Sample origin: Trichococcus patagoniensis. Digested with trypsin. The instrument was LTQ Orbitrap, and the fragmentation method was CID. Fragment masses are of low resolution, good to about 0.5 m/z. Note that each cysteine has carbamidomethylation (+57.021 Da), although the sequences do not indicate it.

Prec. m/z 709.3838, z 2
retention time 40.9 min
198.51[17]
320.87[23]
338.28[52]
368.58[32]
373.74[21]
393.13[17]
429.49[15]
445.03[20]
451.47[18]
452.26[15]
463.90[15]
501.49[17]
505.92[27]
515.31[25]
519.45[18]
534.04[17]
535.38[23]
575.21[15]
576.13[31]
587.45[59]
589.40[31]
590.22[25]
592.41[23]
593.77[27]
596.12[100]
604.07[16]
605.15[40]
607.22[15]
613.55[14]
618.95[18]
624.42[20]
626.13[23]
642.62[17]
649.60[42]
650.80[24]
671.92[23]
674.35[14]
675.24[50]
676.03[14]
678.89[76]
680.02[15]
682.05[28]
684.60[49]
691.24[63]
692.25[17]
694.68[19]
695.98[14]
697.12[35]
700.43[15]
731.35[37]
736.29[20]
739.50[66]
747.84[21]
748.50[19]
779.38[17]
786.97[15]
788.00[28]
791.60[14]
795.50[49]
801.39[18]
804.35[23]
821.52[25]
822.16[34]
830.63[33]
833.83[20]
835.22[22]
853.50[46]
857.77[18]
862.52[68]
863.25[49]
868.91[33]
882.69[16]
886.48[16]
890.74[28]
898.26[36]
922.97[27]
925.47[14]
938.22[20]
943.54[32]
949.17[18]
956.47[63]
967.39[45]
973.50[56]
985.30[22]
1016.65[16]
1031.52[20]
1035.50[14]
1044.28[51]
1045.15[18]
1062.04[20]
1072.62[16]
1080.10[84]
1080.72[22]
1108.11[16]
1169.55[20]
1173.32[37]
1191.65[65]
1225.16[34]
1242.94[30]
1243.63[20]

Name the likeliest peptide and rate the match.
IIFASFSSNIYR, probability 99%

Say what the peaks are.
m/z 338.28: y2
m/z 451.47: y3
m/z 739.50: y6
m/z 886.48: y7
m/z 973.50: y8
m/z 1044.28: y9
m/z 1191.65: y10
m/z 853.50: b8
m/z 967.39: b9
m/z 1080.72: b10
m/z 1243.63: b11
m/z 748.50: b7-H2O
m/z 700.43: precursor-H2O 2+
m/z 1045.15: y9 iso1

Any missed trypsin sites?
No.